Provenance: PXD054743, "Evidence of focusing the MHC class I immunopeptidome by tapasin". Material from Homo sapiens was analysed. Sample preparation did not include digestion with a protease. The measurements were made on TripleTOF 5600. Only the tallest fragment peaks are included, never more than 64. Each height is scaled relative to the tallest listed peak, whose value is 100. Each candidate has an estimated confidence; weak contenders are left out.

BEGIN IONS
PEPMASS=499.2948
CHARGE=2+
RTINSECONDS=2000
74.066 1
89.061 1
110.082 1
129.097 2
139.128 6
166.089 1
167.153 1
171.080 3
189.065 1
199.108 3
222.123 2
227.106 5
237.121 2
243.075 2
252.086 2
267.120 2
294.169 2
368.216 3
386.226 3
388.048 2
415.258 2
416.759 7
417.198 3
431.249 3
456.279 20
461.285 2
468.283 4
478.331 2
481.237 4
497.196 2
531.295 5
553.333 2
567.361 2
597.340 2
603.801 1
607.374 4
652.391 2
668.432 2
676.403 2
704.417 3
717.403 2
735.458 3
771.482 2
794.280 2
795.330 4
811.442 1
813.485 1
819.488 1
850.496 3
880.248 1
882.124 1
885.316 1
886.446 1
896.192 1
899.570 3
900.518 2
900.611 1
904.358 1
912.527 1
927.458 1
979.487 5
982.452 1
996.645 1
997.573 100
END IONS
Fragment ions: 166.089 (y1), 199.108 (a2), 227.106 (b2), 416.759 (b7++), 431.249 (y3), 468.283 (b4), 567.361 (b5), 704.417 (b6), 771.482 (y6), 900.518 (y7)
Likeliest peptide: PEKLVHKF, 0.90
Theoretical neutral mass: 996.5757 Da
Precursor error: -0.6 ppm
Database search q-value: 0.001
Protein match: Neurabin-2 (PPP1R9B, Q96SB3)
Location: 664-671
Measured neutral mass: 996.575 Da